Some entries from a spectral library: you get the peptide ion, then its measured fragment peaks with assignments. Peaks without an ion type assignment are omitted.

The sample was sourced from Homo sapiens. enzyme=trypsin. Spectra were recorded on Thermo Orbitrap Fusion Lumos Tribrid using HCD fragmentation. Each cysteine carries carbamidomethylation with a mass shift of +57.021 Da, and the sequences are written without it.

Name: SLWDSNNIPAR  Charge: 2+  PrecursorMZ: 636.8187
87.055 : 5% "Imm-N"
141.102 : 5% "internal-PA-CO"
159.091 : 100% "Imm-W"
169.098 : 5% "internal-PA"
173.128 : 86% "a2"
175.119 : 26% "y1"
201.123 : 20% "b2"
202.084 : 7% "internal-SN"
229.093 : 4% "internal-NN"
246.156 : 4% "y2"
302.113 : 15% "internal-WD"
316.124 : 4% "internal-SNN"
325.197 : 4% "y3-H2O"
326.183 : 18% "y3-NH3"
343.209 : 84% "y3"
431.154 : 4% "internal-DSNN"
456.294 : 15% "y4"
528.244 : 6% "y9-NH3 2+"
553.311 : 5% "y5-NH3"
570.337 : 10% "y5"
667.347 : 5% "y6-NH3"
684.377 : 19% "y6"
771.414 : 53% "y7"
868.434 : 5% "y8-H2O"
869.405 : 5% "y8-NH3"
886.441 : 65% "y8"
1072.519 : 19% "y9"
Estimated probability: 99%

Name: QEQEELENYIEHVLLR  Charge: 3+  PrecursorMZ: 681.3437
110.071 : 13% "Imm-H"
136.076 : 51% "Imm-Y"
175.119 : 25% "y1"
215.138 : 15% "internal-EL-CO"
230.114 : 7% "a2"
240.097 : 23% "b2-H2O"
241.081 : 35% "b2-NH3"
243.134 : 19% "internal-EL"
244.093 : 13% "internal-EN"
258.108 : 26% "b2"
259.091 : 11% "internal-EE"
319.209 : 15% "y5 2+"
357.178 : 10% "internal-LEN"
369.142 : 31% "b3-NH3"
401.288 : 25% "y3"
498.184 : 15% "b4-NH3"
500.356 : 24% "y4"
578.828 : 11% "y9 2+"
626.239 : 12% "b5-H2O"
634.843 : 12% "y10-NH3 2+"
637.414 : 61% "y5"
643.352 : 16% "y10 2+"
739.318 : 9% "b6-H2O"
766.457 : 100% "y6"
868.373 : 14% "b7-H2O"
879.538 : 58% "y7"
982.412 : 21% "b8-H2O"
1042.601 : 19% "y8"
1156.648 : 36% "y9"
1285.694 : 12% "y10"
Estimated probability: 99%

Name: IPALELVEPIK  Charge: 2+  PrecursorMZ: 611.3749
86.096 : 90% "Imm-L/I"
102.055 : 12% "Imm-E"
129.102 : 22% "y1-H2O"
130.086 : 10% "y1-NH3"
141.102 : 50% "internal-PA-CO"
147.113 : 42% "y1"
169.097 : 85% "internal-PA"
183.149 : 39% "a2"
211.144 : 38% "b2"
213.160 : 8% "internal-LV"
215.139 : 12% "internal-LE-CO"
229.117 : 10% "internal-VE"
243.133 : 18% "internal-LE"
282.181 : 50% "b3"
339.239 : 26% "y3-H2O"
357.250 : 100% "y3"
411.225 : 43% "internal-PALE"
468.282 : 30% "y4-H2O"
486.289 : 24% "y4"
524.308 : 29% "b5"
554.834 : 41% "y10 2+"
585.357 : 32% "y5"
698.444 : 33% "y6"
827.487 : 45% "y7"
940.572 : 41% "y8"
1011.608 : 34% "y9"
1108.653 : 12% "y10"
Estimated probability: 99%

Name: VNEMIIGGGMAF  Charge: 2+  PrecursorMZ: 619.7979
86.096 : 22% "Imm-L/I"
104.053 : 27% "Imm-M"
115.050 : 4% "internal-GG"
120.081 : 74% "Imm-F"
166.086 : 100% "y1"
172.072 : 11% "internal-GGG"
175.090 : 6% "internal-MA-CO"
197.091 : 8% "b2-NH3"
203.085 : 6% "internal-MA"
214.118 : 37% "b2"
217.136 : 11% "internal-MI-CO"
226.082 : 6% "internal-NE-H2O"
237.123 : 37% "y2"
244.093 : 34% "internal-NE"
245.130 : 9% "internal-MI"
246.091 : 9% "internal-GGM"
260.104 : 8% "internal-GMA"
261.090 : 11% "internal-EM"
303.112 : 20% "internal-GGGM"
317.126 : 6% "internal-GGMA"
326.137 : 13% "b3-NH3"
343.161 : 90% "b3"
357.123 : 8% "internal-NEM-H2O"
375.134 : 44% "internal-NEM"
446.203 : 5% "a4"
457.175 : 12% "b4-NH3"
474.203 : 28% "b4"
488.218 : 28% "internal-NEMI"
559.291 : 5% "a5"
587.286 : 21% "b5"
652.318 : 7% "y7"
871.443 : 5% "b9"
Estimated probability: 99%